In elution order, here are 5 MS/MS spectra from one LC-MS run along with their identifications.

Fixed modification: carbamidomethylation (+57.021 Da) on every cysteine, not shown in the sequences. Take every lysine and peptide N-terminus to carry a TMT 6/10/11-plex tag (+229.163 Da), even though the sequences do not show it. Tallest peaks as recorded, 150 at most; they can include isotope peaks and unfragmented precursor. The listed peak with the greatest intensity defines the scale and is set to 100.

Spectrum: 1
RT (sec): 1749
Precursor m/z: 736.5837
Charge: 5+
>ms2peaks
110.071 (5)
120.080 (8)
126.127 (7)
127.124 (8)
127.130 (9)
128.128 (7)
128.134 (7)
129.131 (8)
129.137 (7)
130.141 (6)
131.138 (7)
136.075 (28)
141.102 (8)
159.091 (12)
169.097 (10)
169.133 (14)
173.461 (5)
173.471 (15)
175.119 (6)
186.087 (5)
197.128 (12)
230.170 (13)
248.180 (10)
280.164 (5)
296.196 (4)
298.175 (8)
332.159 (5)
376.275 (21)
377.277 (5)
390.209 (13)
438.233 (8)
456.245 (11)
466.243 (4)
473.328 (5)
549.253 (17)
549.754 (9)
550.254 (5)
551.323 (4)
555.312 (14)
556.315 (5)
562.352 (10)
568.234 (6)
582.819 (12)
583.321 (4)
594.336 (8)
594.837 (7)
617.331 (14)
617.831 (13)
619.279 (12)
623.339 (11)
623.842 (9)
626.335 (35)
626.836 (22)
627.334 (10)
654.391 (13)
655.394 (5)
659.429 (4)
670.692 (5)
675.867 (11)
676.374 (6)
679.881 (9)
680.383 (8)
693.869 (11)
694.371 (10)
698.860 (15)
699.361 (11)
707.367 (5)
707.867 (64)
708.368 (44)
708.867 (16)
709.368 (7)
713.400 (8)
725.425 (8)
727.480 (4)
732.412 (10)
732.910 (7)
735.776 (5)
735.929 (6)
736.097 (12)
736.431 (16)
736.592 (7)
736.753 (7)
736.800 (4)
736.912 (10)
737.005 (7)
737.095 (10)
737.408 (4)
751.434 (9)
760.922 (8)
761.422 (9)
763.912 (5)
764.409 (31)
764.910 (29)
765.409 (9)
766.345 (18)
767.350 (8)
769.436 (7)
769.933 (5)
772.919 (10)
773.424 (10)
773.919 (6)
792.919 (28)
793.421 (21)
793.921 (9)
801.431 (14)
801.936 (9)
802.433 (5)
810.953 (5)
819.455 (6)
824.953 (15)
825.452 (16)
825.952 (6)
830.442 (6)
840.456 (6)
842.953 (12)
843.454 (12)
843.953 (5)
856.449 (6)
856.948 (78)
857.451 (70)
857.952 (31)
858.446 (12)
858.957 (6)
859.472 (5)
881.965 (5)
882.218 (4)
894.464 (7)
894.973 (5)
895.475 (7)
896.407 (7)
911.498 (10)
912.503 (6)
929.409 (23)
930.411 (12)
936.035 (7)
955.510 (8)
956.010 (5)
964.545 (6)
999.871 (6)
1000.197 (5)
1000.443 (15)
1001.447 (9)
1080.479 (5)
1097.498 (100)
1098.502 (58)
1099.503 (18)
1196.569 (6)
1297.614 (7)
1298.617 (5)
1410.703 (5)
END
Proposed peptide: M[+15.9949]KETAESYLGQPVTSAVITVPAYFNDSQR selected as M+2 (99%)
Molecular formula: C157[13C]8H260N38[15N]2O52S
Neutral mass: 3677.882 Da (M+2 peak)
Annotated peaks: 120.080 [immonium F]; 126.127 [tag reporter]; 127.124 [tag reporter]; 127.130 [tag reporter]; 128.128 [tag reporter]; 128.134 [tag reporter]; 129.131 [tag reporter]; 129.137 [tag reporter]; 130.141 [tag reporter]; 131.138 [tag reporter]; 136.075 [immonium Y]; 141.102 [internal-PA-CO]; 169.097 [internal-PA]; 169.133 [internal-PV-CO]; 175.119 [y1]; 186.087 [internal-GQ]; 197.128 [internal-PV]; 230.170 [whole tag]; 280.164 [internal-PVT-H2O]; 298.175 [internal-PVT]; 332.159 [internal-PAY]; 390.209 [y3]; 456.245 [internal-PVTSA]; 549.253 [y9 2+]; 549.754 [y9 2+ iso1]; 550.254 [y9 2+ iso2]; 555.312 [internal-PVTSAV]; 556.315 [internal-PVTSAV iso1]; 582.819 [b6 2+]; 583.321 [b6 2+ iso1]; 617.331 [b7-H2O 2+]; 617.831 [b7-H2O 2+ iso1]; 619.279 [y5]; 626.335 [b7 2+]; 626.836 [b7 2+ iso1]; 627.334 [b7 2+ iso2]; 698.860 [b8-H2O 2+]; 699.361 [b8-H2O 2+ iso1]; 707.867 [b8 2+]; 708.368 [b8 2+ iso1]; 708.867 [b8 2+ iso2]; 709.368 [b8 2+ iso3]; 764.409 [b9 2+]; 764.910 [b9 2+ iso1]; 765.409 [b9 2+ iso2]; 766.345 [y6]; 767.350 [y6 iso1]; 792.919 [b10 2+]; 793.421 [b10 2+ iso1]; 793.921 [b10 2+ iso2]; 856.948 [b11 2+]; 857.451 [b11 2+ iso1]; 857.952 [b11 2+ iso2]; 929.409 [y7]; 930.411 [y7 iso1]; 964.545 [b4]; 1000.443 [y8]; 1001.447 [y8 iso1]; 1080.479 [y9-NH3]; 1097.498 [y9]; 1098.502 [y9 iso1]; 1099.503 [y9 iso2]; 1196.569 [y10]; 1297.614 [y11]; 1298.617 [y11 iso1]; 1410.703 [y12]

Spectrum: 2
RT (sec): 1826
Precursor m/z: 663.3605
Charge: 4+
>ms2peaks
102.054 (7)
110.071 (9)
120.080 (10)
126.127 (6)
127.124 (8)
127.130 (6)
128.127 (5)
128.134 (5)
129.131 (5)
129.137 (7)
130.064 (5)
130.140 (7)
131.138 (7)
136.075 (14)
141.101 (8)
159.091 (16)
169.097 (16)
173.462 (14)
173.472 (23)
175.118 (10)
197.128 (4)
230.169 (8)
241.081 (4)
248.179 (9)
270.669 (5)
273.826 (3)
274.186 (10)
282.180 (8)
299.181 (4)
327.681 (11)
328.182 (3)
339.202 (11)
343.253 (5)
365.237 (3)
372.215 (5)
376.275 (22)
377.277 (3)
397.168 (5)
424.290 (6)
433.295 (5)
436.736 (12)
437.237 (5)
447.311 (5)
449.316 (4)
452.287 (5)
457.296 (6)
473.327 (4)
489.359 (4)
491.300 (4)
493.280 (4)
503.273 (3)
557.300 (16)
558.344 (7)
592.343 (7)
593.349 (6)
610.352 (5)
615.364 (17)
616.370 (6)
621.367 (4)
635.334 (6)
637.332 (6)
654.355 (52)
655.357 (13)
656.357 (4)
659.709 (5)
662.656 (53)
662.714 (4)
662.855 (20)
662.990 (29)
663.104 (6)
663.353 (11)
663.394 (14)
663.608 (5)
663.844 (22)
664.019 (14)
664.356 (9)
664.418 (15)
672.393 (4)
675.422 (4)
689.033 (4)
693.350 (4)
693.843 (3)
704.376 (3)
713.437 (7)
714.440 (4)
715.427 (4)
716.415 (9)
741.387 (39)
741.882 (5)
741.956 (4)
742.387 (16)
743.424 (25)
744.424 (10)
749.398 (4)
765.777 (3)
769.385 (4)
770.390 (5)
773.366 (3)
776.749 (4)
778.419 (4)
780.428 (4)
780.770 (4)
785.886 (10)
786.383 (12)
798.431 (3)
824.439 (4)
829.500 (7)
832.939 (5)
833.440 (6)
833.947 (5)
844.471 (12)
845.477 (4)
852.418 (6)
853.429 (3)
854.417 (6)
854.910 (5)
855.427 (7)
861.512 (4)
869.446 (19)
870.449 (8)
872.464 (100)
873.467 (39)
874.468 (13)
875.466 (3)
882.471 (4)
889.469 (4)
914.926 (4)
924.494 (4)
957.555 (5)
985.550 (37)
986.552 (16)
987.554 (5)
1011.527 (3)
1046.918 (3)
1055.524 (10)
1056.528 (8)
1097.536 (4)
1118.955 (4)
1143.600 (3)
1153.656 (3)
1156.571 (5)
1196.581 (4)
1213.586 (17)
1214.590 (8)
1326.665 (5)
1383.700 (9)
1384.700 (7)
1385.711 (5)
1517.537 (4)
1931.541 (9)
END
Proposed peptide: LNTGQEIPAIGLGTWQSPPGEVR selected as M+1 (99%)
Molecular formula: C115[13C]4H190N31[15N]O36
Neutral mass: 2649.413 Da (M+1 peak)
Annotated peaks: 102.054 [immonium E]; 126.127 [tag reporter]; 127.124 [tag reporter]; 127.130 [tag reporter]; 128.127 [tag reporter]; 128.134 [tag reporter]; 129.131 [tag reporter]; 129.137 [tag reporter]; 130.140 [tag reporter]; 131.138 [tag reporter]; 141.101 [internal-PA-CO]; 159.091 [immonium W]; 169.097 [internal-PA]; 175.118 [y1]; 230.169 [whole tag]; 274.186 [y2]; 282.180 [internal-IPA]; 327.681 [y6 2+]; 328.182 [y6 2+ iso1]; 339.202 [internal-PAIG]; 343.253 [b1]; 452.287 [internal-PAIGL]; 457.296 [b2]; 557.300 [y5]; 558.344 [b3]; 615.364 [b4]; 616.370 [b4 iso1]; 637.332 [y6-NH3]; 654.355 [y6]; 655.357 [y6 iso1]; 656.357 [y6 iso2]; 663.104 [p 4+]; 663.353 [p 4+ iso1]; 663.608 [p 4+ iso2]; 715.427 [a5]; 741.387 [y7]; 742.387 [y7 iso1]; 743.424 [b5]; 744.424 [b5 iso1]; 832.939 [y16 2+]; 833.440 [y16 2+ iso1]; 833.947 [y16 2+ iso2]; 844.471 [a6]; 845.477 [a6 iso1]; 852.418 [y8-NH3]; 869.446 [y8]; 870.449 [y8 iso1]; 872.464 [b6]; 873.467 [b6 iso1]; 874.468 [b6 iso2]; 875.466 [b6 iso3]; 957.555 [a7]; 985.550 [b7]; 986.552 [b7 iso1]; 987.554 [b7 iso2]; 1055.524 [y9]; 1056.528 [y9 iso1]; 1156.571 [y10]; 1213.586 [y11]; 1214.590 [y11 iso1]; 1326.665 [y12]; 1383.700 [y13]; 1384.700 [y13 iso1]; 1385.711 [y13 iso2]

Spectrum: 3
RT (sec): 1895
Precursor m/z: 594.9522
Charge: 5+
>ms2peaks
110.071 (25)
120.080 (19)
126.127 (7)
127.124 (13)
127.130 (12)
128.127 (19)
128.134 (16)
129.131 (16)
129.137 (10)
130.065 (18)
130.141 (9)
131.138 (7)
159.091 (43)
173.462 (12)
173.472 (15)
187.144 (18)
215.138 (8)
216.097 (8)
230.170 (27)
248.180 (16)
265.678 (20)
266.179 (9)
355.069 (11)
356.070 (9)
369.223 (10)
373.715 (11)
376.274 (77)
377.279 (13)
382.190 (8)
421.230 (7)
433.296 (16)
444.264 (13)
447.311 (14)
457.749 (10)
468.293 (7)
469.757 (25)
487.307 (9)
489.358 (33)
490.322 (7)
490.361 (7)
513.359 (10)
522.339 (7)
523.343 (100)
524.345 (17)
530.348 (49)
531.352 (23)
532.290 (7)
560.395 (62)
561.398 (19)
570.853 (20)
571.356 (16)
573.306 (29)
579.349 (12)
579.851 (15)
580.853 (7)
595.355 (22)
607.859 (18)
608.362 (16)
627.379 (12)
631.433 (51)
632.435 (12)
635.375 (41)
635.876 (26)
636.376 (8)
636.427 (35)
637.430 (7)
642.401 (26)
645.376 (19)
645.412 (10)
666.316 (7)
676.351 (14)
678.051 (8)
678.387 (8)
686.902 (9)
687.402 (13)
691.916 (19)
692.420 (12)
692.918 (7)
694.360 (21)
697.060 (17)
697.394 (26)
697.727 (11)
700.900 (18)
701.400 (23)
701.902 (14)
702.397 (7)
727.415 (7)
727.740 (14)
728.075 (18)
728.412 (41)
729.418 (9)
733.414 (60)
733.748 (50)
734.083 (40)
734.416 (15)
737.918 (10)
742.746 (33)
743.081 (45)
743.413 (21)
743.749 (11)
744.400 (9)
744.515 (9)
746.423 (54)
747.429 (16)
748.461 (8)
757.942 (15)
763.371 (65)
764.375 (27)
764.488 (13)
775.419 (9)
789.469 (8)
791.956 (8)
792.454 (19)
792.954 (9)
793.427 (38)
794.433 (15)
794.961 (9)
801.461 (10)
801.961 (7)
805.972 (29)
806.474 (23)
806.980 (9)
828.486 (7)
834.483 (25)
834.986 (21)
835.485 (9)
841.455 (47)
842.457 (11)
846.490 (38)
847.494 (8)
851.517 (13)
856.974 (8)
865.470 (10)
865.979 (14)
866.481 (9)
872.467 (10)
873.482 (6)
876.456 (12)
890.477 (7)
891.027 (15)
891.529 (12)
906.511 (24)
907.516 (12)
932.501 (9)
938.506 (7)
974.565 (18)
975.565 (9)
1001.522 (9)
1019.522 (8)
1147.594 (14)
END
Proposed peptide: VDEPIKEILDGIHNGHIAALK selected as M+1 (95%)
Molecular formula: C126[13C]12H228N31[15N]3O37
Neutral mass: 2969.725 Da (M+1 peak)
Annotated peaks: 110.071 [immonium H]; 126.127 [tag reporter]; 127.124 [tag reporter]; 127.130 [tag reporter]; 128.127 [tag reporter]; 128.134 [tag reporter]; 129.131 [tag reporter]; 129.137 [tag reporter]; 130.141 [tag reporter]; 131.138 [tag reporter]; 230.170 [whole tag]; 376.274 [y1]; 377.279 [y1 iso1]; 444.264 [b2]; 489.358 [y2]; 490.361 [y2 iso1]; 560.395 [y3]; 561.398 [y3 iso1]; 570.853 [b6 2+]; 571.356 [b6 2+ iso1]; 573.306 [b3]; 631.433 [y4]; 632.435 [y4 iso1]; 635.375 [b7 2+]; 635.876 [b7 2+ iso1]; 636.376 [b7 2+ iso2]; 678.051 [b14 3+]; 678.387 [b14 3+ iso1]; 691.916 [b8 2+]; 692.420 [b8 2+ iso1]; 692.918 [b8 2+ iso2]; 697.060 [b15 3+]; 697.394 [b15 3+ iso1]; 697.727 [b15 3+ iso2]; 737.918 [y12 2+]; 742.746 [b16 3+]; 743.081 [b16 3+ iso1]; 743.413 [b16 3+ iso2]; 743.749 [b16 3+ iso3]; 744.515 [y5]; 748.461 [b9 2+]; 805.972 [b10 2+]; 806.474 [b10 2+ iso1]; 806.980 [b10 2+ iso2]; 834.483 [b11 2+]; 834.986 [b11 2+ iso1]; 835.485 [b11 2+ iso2]; 891.027 [b12 2+]; 891.529 [b12 2+ iso1]; 906.511 [y15-H2O 2+]

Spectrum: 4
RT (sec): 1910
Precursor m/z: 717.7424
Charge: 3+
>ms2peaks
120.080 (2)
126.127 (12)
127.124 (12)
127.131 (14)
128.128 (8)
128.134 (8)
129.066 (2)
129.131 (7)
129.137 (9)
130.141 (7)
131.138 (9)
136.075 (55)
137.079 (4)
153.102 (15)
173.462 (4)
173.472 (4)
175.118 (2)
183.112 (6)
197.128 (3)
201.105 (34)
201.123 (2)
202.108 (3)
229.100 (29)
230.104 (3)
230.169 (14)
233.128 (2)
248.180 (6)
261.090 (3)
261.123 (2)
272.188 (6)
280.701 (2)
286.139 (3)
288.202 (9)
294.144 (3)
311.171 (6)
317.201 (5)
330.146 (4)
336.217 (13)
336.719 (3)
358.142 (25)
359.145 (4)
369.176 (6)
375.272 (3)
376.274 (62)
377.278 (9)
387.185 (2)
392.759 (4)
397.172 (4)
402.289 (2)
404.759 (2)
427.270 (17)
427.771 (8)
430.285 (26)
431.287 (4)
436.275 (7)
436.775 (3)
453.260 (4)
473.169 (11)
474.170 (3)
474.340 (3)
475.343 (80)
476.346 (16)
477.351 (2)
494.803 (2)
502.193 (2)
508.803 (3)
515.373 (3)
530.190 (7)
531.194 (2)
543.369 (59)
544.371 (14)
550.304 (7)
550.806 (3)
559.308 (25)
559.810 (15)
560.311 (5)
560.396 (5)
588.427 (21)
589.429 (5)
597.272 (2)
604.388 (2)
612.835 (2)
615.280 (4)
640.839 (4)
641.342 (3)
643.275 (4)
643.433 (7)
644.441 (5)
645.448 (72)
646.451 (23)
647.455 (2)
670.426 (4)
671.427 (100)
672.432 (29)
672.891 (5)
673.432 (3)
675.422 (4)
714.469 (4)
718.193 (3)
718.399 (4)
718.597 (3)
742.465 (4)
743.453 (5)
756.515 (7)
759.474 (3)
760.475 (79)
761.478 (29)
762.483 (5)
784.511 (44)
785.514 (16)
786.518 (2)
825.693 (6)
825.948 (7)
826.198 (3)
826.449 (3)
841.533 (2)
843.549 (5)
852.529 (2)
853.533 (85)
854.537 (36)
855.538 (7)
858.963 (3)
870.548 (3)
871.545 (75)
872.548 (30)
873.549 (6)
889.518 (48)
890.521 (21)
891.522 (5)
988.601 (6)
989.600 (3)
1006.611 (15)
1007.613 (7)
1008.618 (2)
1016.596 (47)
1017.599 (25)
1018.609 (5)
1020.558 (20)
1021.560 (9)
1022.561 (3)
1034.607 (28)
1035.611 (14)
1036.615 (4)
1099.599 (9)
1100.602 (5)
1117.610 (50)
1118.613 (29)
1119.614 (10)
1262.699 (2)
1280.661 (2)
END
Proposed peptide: SLLQISYPMEN[+0.9840]GIVK (99%)
Molecular formula: C92[13C]8H165N19[15N]2O28S
Mass error: -0.4 ppm
Neutral mass: 2150.205 Da
Annotated peaks: 126.127 [tag reporter]; 127.124 [tag reporter]; 127.131 [tag reporter]; 128.128 [tag reporter]; 128.134 [tag reporter]; 129.131 [tag reporter]; 129.137 [tag reporter]; 130.141 [tag reporter]; 131.138 [tag reporter]; 136.075 [immonium Y]; 137.079 [immonium Y iso1]; 183.112 [internal-IS-H2O]; 201.105 [internal-PM-CO]; 201.123 [internal-IS]; 202.108 [internal-PM-CO iso1]; 229.100 [internal-PM]; 230.104 [internal-PM iso1]; 230.169 [whole tag]; 233.128 [internal-YP-CO]; 261.090 [internal-ME]; 261.123 [internal-YP]; 286.139 [internal-N[+0.9840]GI]; 317.201 [b1]; 358.142 [internal-PME]; 359.145 [internal-PME iso1]; 376.274 [y1]; 377.278 [y1 iso1]; 402.289 [a2]; 430.285 [b2]; 431.287 [b2 iso1]; 473.169 [internal-PMEN[+0.9840]]; 474.170 [internal-PMEN[+0.9840] iso1]; 475.343 [y2]; 476.346 [y2 iso1]; 477.351 [y2 iso2]; 515.373 [a3]; 530.190 [internal-PMEN[+0.9840]G]; 531.194 [internal-PMEN[+0.9840]G iso1]; 543.369 [b3]; 544.371 [b3 iso1]; 550.304 [y8-H2O 2+]; 550.806 [y8-H2O 2+ iso1]; 559.308 [y8 2+]; 559.810 [y8 2+ iso1]; 560.311 [y8 2+ iso2]; 588.427 [y3]; 589.429 [y3 iso1]; 640.839 [y9 2+]; 641.342 [y9 2+ iso1]; 643.275 [internal-PMEN[+0.9840]GI]; 643.433 [a4]; 644.441 [a4 iso1]; 645.448 [y4]; 646.451 [y4 iso1]; 647.455 [y4 iso2]; 671.427 [b4]; 672.432 [b4 iso1]; 673.432 [b4 iso2]; 743.453 [y5-NH3]; 756.515 [a5]; 760.475 [y5]; 761.478 [y5 iso1]; 762.483 [y5 iso2]; 784.511 [b5]; 785.514 [b5 iso1]; 786.518 [b5 iso2]; 843.549 [a6]; 853.533 [b6-H2O]; 854.537 [b6-H2O iso1]; 855.538 [b6-H2O iso2]; 871.545 [b6]; 872.548 [b6 iso1]; 873.549 [b6 iso2]; 889.518 [y6]; 890.521 [y6 iso1]; 891.522 [y6 iso2]; 1006.611 [a7]; 1007.613 [a7 iso1]; 1008.618 [a7 iso2]; 1016.596 [b7-H2O]; 1017.599 [b7-H2O iso1]; 1018.609 [b7-H2O iso2]; 1020.558 [y7]; 1021.560 [y7 iso1]; 1022.561 [y7 iso2]; 1034.607 [b7]; 1035.611 [b7 iso1]; 1036.615 [b7 iso2]; 1099.599 [y8-H2O]; 1100.602 [y8-H2O iso1]; 1117.610 [y8]; 1118.613 [y8 iso1]; 1119.614 [y8 iso2]; 1262.699 [b9]; 1280.661 [y9]

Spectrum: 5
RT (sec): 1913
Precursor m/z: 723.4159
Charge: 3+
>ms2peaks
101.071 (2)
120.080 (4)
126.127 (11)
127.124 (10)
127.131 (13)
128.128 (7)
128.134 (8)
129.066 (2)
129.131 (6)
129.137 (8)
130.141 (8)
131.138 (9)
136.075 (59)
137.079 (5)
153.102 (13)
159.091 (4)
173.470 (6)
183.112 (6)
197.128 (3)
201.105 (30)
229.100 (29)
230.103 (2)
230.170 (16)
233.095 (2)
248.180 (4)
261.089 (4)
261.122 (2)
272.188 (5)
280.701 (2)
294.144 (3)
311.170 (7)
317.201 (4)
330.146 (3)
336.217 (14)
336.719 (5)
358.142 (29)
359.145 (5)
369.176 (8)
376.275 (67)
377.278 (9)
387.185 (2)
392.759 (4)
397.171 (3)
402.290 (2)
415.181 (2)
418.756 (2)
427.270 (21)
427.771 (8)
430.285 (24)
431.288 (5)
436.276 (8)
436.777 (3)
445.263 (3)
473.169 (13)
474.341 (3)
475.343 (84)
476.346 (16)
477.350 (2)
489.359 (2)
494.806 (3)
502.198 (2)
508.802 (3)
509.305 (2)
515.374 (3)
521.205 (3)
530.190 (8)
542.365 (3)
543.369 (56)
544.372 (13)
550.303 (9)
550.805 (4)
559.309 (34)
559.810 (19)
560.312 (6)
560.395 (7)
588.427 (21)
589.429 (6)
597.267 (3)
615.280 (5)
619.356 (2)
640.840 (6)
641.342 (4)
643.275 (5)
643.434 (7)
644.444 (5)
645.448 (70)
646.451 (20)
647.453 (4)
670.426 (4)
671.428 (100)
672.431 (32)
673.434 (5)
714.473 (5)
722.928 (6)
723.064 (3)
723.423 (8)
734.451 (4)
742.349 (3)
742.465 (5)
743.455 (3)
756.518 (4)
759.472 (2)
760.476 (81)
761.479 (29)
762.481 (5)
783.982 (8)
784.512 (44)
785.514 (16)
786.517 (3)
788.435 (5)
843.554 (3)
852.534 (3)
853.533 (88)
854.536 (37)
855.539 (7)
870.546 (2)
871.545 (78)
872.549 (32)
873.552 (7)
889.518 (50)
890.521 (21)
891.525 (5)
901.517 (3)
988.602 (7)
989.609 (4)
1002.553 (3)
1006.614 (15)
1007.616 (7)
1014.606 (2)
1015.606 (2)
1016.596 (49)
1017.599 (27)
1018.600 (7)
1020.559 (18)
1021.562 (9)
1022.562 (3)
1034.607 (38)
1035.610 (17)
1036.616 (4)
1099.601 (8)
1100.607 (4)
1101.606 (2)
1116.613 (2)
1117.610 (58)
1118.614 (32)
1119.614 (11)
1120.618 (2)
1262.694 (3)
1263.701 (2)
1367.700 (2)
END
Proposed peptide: SLLQISYPM[+15.9949]EN[+0.9840]GIVK selected as M+1 (90%)
Molecular formula: C92[13C]8H165N19[15N]2O29S
Neutral mass: 2167.226 Da (M+1 peak)
Annotated peaks: 101.071 [immonium Q]; 126.127 [tag reporter]; 127.124 [tag reporter]; 127.131 [tag reporter]; 128.128 [tag reporter]; 128.134 [tag reporter]; 129.131 [tag reporter]; 129.137 [tag reporter]; 130.141 [tag reporter]; 131.138 [tag reporter]; 136.075 [immonium Y]; 137.079 [immonium Y iso1]; 230.170 [whole tag]; 261.122 [internal-YP]; 317.201 [b1]; 376.275 [y1]; 377.278 [y1 iso1]; 402.290 [a2]; 415.181 [internal-EN[+0.9840]GI]; 430.285 [b2]; 431.288 [b2 iso1]; 445.263 [y6 2+]; 475.343 [y2]; 476.346 [y2 iso1]; 477.350 [y2 iso2]; 515.374 [a3]; 543.369 [b3]; 544.372 [b3 iso1]; 588.427 [y3]; 589.429 [y3 iso1]; 643.434 [a4]; 645.448 [y4]; 646.451 [y4 iso1]; 647.453 [y4 iso2]; 671.428 [b4]; 672.431 [b4 iso1]; 673.434 [b4 iso2]; 743.455 [y5-NH3]; 756.518 [a5]; 760.476 [y5]; 761.479 [y5 iso1]; 762.481 [y5 iso2]; 784.512 [b5]; 785.514 [b5 iso1]; 786.517 [b5 iso2]; 843.554 [a6]; 853.533 [b6-H2O]; 854.536 [b6-H2O iso1]; 855.539 [b6-H2O iso2]; 871.545 [b6]; 872.549 [b6 iso1]; 873.552 [b6 iso2]; 889.518 [y6]; 890.521 [y6 iso1]; 891.525 [y6 iso2]; 1006.614 [a7]; 1007.616 [a7 iso1]; 1016.596 [b7-H2O]; 1017.599 [b7-H2O iso1]; 1018.600 [b7-H2O iso2]; 1034.607 [b7]; 1035.610 [b7 iso1]; 1036.616 [b7 iso2]

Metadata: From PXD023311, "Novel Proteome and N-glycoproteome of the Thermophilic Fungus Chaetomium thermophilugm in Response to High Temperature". Origin (species): Thermochaetoides thermophila. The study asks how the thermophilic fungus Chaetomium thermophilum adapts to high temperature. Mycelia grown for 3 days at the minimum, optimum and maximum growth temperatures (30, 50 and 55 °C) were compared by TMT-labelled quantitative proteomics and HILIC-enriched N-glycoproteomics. Recorded for this sample: strain: CGMCC 3.17990; material: mycelium; medium: CCM medium; time: 3 days growth; temperature: 30, 50 and 55 °C mixed in one TMT set; fraction: 11. Proteolytic enzyme: trypsin. Spectra were recorded on Q Exactive Plus using HCD fragmentation.